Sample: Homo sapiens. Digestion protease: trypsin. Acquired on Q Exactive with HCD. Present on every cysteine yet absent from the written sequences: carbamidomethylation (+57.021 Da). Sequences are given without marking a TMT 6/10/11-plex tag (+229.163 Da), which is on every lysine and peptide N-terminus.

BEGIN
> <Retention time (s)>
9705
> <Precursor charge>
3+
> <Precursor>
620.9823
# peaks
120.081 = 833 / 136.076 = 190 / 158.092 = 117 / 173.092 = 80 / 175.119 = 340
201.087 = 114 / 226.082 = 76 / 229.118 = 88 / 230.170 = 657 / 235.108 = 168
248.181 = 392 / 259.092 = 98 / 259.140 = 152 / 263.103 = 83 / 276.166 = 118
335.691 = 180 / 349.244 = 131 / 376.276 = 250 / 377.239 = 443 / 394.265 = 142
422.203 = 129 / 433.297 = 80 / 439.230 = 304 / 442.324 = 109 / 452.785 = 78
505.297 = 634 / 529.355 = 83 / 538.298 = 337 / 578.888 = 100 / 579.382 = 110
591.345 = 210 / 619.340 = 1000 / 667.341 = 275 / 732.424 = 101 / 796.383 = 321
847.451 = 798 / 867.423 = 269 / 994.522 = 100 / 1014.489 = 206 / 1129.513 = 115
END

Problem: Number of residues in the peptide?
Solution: Peptide length = 13 residues.

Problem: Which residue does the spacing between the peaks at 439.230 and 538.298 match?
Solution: The separation is 99.068, consistent with valine (V) at residue mass 99.068.

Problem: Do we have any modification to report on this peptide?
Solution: No, none.

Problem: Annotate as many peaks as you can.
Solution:
mz,ion
175.12,y1
276.17,y2
439.23,y3
538.30,y4
667.34,y5
796.38,y6
867.42,y7
1014.49,y8
1129.51,y9
377.24,b1
505.30,b2
619.34,b3
732.42,b4
847.45,b5
994.52,b6
158.09,y1-NH3
259.14,y2-NH3
422.20,y3-NH3
349.24,a1
591.35,a3
173.09,internal AE-CO
201.09,internal AE
229.12,internal ID
235.11,internal DF-CO
259.09,internal EE
263.10,internal DF
120.08,immonium F
136.08,immonium Y
230.17,cleaved tag

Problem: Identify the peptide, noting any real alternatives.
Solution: FQNIDFAEEVYTR
Confidence: near certain, 99%
Not ruled out: none found

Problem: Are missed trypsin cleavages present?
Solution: None.

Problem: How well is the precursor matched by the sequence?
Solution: Since the calculated m/z is 620.9825, the error works out to -0.3 ppm.